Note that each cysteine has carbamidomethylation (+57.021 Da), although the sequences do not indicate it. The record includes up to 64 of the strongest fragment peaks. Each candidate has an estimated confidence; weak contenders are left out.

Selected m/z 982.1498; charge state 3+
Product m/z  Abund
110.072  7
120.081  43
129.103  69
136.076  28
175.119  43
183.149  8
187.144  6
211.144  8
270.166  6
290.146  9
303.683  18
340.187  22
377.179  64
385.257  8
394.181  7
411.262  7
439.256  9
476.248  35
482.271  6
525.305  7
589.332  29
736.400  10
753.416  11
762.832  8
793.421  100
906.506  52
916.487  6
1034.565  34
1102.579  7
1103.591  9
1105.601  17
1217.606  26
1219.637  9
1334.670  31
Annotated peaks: y1 (175.119) | y2 (290.146) | y3 (377.179) | y4 (476.248) | y5 (589.332) | y6 (736.400) | y7 (793.421) | y8 (906.506) | y9 (1034.565) | y10 (1105.601) | y11 (1219.637) | y12 (1334.670) | b5 (525.305) | b7 (753.416) | b8 (916.487) | b10 (1102.579) | b11 (1217.606) | int. PL-CO (183.149) | int. PL (211.144) | int. PLE (340.187) | int. FM(ox)V (394.181) | int. PLEV (439.256) | imm. F (120.081) | imm. Y (136.076) | b10 iso1 (1103.591)
Top hit: DAKPLEVYSVDFM(ox)VDNAQLGFLVSDR (prob. 99%)
PTMs: oxidation on M13; Elemental formula: C131H202N32O43S; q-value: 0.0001; Protein: Cleavage and polyadenylation specificity factor subunit 1 (CPSF1, Q10570); Location: 1249-1274; Observed mass: 2943.428 Da; Order not shown by the fragments: D1-L5, E6-V7, S9-V10, F12-V14

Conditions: Recorded for this sample: material: SDS-PAGE gel band of immunoprecipitate; treatment: immunoprecipitation with monoclonal antibody; extract: antibody pull-down, in-gel digest. The proteins had been digested by trypsin. Fragmentation was done with HCD.